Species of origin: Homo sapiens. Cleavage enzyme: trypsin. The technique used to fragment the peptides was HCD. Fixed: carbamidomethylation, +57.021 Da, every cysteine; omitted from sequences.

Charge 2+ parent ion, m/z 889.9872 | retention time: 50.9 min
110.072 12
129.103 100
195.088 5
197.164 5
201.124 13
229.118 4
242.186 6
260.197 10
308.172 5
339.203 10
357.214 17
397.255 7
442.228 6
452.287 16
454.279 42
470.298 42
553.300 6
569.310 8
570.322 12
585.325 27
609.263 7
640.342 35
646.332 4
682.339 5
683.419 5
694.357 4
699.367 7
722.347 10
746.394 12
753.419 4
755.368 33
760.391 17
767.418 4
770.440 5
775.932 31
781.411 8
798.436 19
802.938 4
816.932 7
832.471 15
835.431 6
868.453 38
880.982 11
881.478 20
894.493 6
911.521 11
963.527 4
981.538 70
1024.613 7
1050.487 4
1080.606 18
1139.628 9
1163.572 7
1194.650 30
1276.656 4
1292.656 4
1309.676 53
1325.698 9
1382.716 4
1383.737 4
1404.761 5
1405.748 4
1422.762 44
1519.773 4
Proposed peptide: DLKLDNVLLDADGHIK
Posterior probability: 0.99
Close rivals: nothing close
Modifications: none
Formula: C78H131N21O26
Calculated monoisotopic mass: 1777.9574 Da
Precursor error: +1.4 ppm
Cleavages seen: 15 of 15
Species: Homo sapiens
Measured neutral mass: 1777.960 Da
Stretches of unproven order: none
Peak labels:
y_2 260.197
y_3 397.255
y_4 454.279
y_5 569.310
y_6 640.342
y_7 755.368
y_8 868.453
y_9 981.538
y_10 1080.606
y_11 1194.650
y_12 1309.676
y_13 1422.762
y_14++ 775.932
y_15++ 832.471
b_2 229.118
b_3 357.214
b_4 470.298
b_5 585.325
b_6 699.367
b_7 798.436
b_8 911.521
b_9 1024.613
b_10 1139.628
b_10++ 570.322
b_12 1325.698
b_13 1382.716
b_14 1519.773
b_14++ 760.391
b_15++ 816.932
y_1-H2O 129.103
y_2-H2O 242.186
y_9-H2O 963.527
y_12-NH3 1292.656
y_12-H2O++ 646.332
y_13-H2O 1404.761
y_14-NH3++ 767.418
b_3-H2O 339.203
b_4-H2O 452.287
b_6-NH3 682.339
b_7-NH3 781.411
b_8-NH3 894.493
a_2 201.124
a_7 770.440
prec-H2O++ 880.982
prec-NH3++ 881.478
int. GH 195.088
int. GHI 308.172
int. LDNV 442.228
imm(H) 110.072